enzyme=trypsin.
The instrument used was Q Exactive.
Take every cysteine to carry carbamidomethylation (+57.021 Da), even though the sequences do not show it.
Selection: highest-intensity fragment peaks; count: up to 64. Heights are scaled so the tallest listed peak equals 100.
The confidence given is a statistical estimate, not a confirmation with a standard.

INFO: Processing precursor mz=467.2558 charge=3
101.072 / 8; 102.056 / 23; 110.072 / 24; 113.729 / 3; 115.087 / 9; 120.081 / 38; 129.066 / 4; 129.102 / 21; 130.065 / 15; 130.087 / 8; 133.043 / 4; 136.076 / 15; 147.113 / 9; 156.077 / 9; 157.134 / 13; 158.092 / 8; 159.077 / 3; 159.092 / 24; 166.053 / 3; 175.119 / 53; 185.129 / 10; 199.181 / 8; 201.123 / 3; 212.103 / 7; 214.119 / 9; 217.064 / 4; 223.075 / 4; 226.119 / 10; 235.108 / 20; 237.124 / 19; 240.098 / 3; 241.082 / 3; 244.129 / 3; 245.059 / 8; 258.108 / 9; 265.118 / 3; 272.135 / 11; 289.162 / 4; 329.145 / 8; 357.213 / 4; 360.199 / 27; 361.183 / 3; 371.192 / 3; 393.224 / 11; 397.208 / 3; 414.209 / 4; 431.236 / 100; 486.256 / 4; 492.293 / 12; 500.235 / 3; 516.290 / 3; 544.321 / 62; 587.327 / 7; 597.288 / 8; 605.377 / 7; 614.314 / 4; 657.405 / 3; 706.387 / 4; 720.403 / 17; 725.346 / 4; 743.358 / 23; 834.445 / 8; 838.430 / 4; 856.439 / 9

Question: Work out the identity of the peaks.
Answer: y4 431.236; y5 544.321; y1 175.119; y3 360.199; imm(E) 102.056; b6 743.358; internal IA-CO 157.134; y2-NH3 272.135; internal IA 185.129; b2-H2O 226.119; b7 856.439; internal EQ 258.108; y1-NH3 158.092; imm(Q) 101.072; b5-NH3 597.288; b4 486.256; b7-H2O 838.430; y2 289.162; b3 357.213; b5 614.314; b6-H2O 725.346; y4-NH3 414.209; internal EQ-H2O 240.098; internal LEQ 371.192; b2 244.129; internal LEQE 500.235; y6 657.405

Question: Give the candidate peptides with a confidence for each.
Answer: DKLEQELIAANR
Probability correct: 0.98

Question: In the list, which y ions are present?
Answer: y1, y2, y3, y4, y5 and y6.

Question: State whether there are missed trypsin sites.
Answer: The peptide has 1, after K2.

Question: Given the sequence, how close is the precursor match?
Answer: The calculated m/z comes out at 467.2562, for an error of -0.8 ppm.